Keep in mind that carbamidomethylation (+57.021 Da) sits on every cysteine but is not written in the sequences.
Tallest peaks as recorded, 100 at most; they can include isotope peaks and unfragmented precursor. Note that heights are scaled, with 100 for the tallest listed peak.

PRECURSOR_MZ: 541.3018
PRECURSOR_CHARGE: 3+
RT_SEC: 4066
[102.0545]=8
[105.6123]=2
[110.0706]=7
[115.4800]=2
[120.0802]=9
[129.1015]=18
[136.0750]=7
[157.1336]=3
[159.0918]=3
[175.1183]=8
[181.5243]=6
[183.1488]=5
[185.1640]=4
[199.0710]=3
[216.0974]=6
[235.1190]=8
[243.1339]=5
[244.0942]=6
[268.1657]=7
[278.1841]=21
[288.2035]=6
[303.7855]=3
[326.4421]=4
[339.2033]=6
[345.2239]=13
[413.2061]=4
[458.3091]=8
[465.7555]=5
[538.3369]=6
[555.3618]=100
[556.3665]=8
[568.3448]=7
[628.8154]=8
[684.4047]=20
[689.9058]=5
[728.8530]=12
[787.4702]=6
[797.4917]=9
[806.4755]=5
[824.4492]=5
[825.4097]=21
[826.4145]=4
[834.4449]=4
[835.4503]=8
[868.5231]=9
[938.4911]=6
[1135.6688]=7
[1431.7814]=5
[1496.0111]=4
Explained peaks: 175.1183 -> y1 +R, 288.2035 -> y2 +L, 345.2239 -> y3 +G, 458.3091 -> y4 +I, 555.3618 -> y5 +P, 278.1841 -> y5²⁺, 684.4047 -> y6 +E, 797.4917 -> y7 +L, 868.5231 -> y8 +A, 1135.6688 -> y11 +PGL, 568.3448 -> y11²⁺, 689.9058 -> y13²⁺ +DK, 244.0942 -> b2 +NE, 825.4097 -> b8, 413.2061 -> b8²⁺, 938.4911 -> b9 +L, 538.3369 -> y5-NH3, 216.0974 -> a2, 243.1339 -> internal-LE, 268.1657 -> internal-PGL, 339.2033 -> internal-PGLA, 102.0545 -> immonium E, 556.3665 -> y5 M+1, 826.4145 -> b8 M+1
Sequences that fit:
  NEDKPGLALEPIGLR: 99%
Molecular formula: C71H120N20O23 | Mass error: +0.0 ppm | Organism: Toxoplasma gondii

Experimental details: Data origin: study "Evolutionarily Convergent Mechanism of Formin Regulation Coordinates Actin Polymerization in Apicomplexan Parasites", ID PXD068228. The material is from Toxoplasma gondii ME49. Sample details: strain: ME49; extract: in-gel tryptic digest. Proteolysis was carried out with trypsin. The spectra were recorded on Orbitrap Eclipse.